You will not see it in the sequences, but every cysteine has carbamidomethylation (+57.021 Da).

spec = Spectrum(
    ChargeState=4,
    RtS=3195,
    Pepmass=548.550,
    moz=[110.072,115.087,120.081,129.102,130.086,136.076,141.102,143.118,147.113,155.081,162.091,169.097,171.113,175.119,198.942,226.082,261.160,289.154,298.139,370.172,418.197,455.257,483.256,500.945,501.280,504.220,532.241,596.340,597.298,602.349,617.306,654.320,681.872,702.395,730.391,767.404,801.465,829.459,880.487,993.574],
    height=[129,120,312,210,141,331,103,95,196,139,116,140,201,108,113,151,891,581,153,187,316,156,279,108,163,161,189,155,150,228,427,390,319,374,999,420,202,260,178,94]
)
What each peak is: 110.072: imm(H); 129.102: y1-H2O; 130.086: y1-NH3; 143.118: int. LG-CO; 147.113: y1; 155.081: int. PG; 171.113: int. LG; 370.172: int. PGSQ; 483.256: int. PGSQL; 504.220: b4; 596.340: int. PGSQLI; 597.298: y5; 617.306: b5; 654.320: y6; 681.872: y13^2+; 702.395: a6; 730.391: b6; 767.404: y7; 801.465: a7; 829.459: b7; 880.487: y8; 993.574: y9
First choice: MRSELLVPGSQLILGPHESK - 90%
Calculated mass: 2190.1831 Da
Intensity explained: 57%
Cleavages seen: 10 of 19
Source protein: Ribonucleases P/MRP protein subunit POP1 (POP1, Q99575)
Stretches of unproven order: M1-E4, P8-Q11, P16-S19

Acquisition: This one is from Homo sapiens. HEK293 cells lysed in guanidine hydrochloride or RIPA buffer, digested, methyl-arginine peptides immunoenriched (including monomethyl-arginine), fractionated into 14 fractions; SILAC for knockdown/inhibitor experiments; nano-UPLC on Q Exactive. Conditions of this sample: strain: HEK293; material: cells; extract: total proteome; method: SILAC labelling; fraction: 04. Digestion enzyme: trypsin. Fragmentation technique: HCD.